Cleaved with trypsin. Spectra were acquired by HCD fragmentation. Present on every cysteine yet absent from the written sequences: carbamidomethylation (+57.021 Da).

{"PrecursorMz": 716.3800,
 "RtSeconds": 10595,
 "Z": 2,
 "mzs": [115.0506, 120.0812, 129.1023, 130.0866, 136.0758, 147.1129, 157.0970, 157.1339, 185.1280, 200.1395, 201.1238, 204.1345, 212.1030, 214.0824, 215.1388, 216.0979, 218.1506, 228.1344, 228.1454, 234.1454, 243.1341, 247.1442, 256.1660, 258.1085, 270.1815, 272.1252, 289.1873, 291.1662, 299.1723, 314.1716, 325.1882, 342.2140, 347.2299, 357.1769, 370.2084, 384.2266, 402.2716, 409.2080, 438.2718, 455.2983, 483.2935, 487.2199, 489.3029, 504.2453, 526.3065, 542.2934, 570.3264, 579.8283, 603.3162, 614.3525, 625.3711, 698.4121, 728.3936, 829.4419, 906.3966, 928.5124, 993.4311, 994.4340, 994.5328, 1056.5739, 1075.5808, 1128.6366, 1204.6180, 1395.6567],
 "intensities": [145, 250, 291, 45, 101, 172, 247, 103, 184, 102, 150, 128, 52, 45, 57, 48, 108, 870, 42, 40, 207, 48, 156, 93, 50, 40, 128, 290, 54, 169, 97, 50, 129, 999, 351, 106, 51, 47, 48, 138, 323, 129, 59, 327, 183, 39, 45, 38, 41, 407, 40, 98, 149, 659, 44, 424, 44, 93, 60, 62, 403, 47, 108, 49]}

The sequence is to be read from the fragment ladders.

Precursor at m/z 716.3800 and 2+, hence neutral mass 1430.745 Da.

y series, read from the C-terminus, starting from water plus a proton (19.018):
y1 147.1129: +128.0951 = K
y2 218.1506: +71.0377 = A
y3 289.1873: +71.0367 = A
y4 402.2716: +113.0843 = L/I
y6 614.3525: +212.0809 = a gap that fits D + P (order open)
y7 728.3936: +114.0411 = N
y8 829.4419: +101.0483 = T
y9 928.5124: +99.0705 = V
y10 1075.5808: +147.0684 = F
y11 1204.6180: +129.0372 = E
Between the last y ion and the whole peptide (MH+): 227.13 = a gap that fits A + R, or L/I + N, or Q + V (order open)

Take a proton (1.007) as the start and read the b series from the N-terminus:
b? 115.0506: +114.0433 = tentatively N, or G + G
b? 228.1344: +113.0838 = L/I
b? 357.1769: +129.0425 = E
b? 504.2453: +147.0684 = F
b? 603.3162: +99.0709 = V

Combined: [gap 114.0433]LEFVTN[gap 212.0809]LAAK. These steps give only the mass of each gap. L = Leu or Ile.

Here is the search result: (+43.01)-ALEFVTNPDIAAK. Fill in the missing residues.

(+43.01)-A accounts for the 114.0433 gap (calc. 114.043).
PD accounts for the 212.0809 gap (calc. 212.080).
Peptide mass: 1430.741 Da (calculated).

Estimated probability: 0.99
Peak identities: 357.1769 = b3 | 228.1344 = b2 | 829.4419 = y8 | 928.5124 = y9 | 614.3525 = y6 | 1075.5808 = y10 | 504.2453 = b4 | 129.1023 = y1-H2O | 120.0812 = immonium F | 243.1341 = internal LE | 185.1280 = internal IA | 147.1129 = y1 | 256.1660 = internal IAA | 201.1238 = y2-NH3 | 728.3936 = y7 | 115.0506 = b1 | 289.1873 = y3 | 1204.6180 = y11 | 218.1506 = y2 | 157.1339 = internal IA-CO | 200.1395 = a2 | 215.1388 = internal LE-CO | 212.1030 = internal NP | 402.2716 = y4 | 247.1442 = internal FV | 216.0979 = internal TN | 130.0866 = y1-NH3 | 603.3162 = b5